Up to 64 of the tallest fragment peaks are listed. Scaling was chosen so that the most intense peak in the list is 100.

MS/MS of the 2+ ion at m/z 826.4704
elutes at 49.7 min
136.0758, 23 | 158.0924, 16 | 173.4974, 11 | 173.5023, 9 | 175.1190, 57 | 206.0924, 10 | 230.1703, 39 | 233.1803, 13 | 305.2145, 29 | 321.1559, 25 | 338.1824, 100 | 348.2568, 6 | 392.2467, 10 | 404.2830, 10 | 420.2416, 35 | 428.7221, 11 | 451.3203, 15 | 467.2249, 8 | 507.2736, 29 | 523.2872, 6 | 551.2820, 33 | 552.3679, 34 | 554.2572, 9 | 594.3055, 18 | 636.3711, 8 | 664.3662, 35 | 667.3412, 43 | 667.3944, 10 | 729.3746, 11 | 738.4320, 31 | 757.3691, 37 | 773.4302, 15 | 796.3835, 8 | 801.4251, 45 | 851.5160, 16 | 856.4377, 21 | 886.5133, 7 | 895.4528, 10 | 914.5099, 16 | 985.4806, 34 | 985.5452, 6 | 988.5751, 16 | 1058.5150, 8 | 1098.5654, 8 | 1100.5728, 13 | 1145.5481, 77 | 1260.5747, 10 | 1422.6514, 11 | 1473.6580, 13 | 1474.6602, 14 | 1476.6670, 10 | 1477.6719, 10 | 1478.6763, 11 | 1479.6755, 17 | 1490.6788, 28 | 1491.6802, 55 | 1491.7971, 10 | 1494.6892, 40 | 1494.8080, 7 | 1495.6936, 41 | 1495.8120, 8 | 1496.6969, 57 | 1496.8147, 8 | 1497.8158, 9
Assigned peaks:
305.2145 cleaved tag
392.2467 a1
420.2416 b1
451.3203 y1
523.2872 a2
551.2820 b2
552.3679 y2
636.3711 a3
664.3662 b3
667.3944 y3
738.4320 y4
773.4302 a4
801.4251 b4
851.5160 y5
886.5133 a5
914.5099 b5
985.5452 b6
988.5751 y6
1100.5728 b7
Candidate sequences: {"(tmtpro)-DMIHIADTK(tmtpro)": "99%"}
Modified residues: a TMTpro tag on the N-terminus and a TMTpro tag on K9
Elemental formula: C60[13C]14H124N14[15N]4O21S
Monoisotopic mass: 1650.9260 Da
Mass error: +0.1 ppm
Intensity explained: 27%
Bond coverage: 8 of 8
Protein's organism: Rattus norvegicus
Looks chimeric with: (tmtpro)-SDSYVELSEYR, charge 2, m/z 826.41; its peaks: y1 175.1190, y2 338.1824, y3 467.2249, b2 507.2736, y4 554.2572, b3 594.3055, y5 667.3412, b4 757.3691, y6 796.3835, b5 856.4377, y7 895.4528, b6 985.4806, y8 1058.5150, b7 1098.5654, y9 1145.5481, y10 1260.5747

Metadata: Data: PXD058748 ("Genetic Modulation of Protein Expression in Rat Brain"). The biological source of the sample is Rattus norvegicus. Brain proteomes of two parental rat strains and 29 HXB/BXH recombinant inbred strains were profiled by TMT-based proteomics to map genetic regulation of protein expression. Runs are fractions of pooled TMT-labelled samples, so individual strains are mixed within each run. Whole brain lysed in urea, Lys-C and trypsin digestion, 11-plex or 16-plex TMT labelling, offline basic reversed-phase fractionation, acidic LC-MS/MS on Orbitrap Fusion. Experimental condition: material: whole brain. Enzyme: trypsin. Tandem mass spectra were obtained on Orbitrap Fusion by means of HCD fragmentation.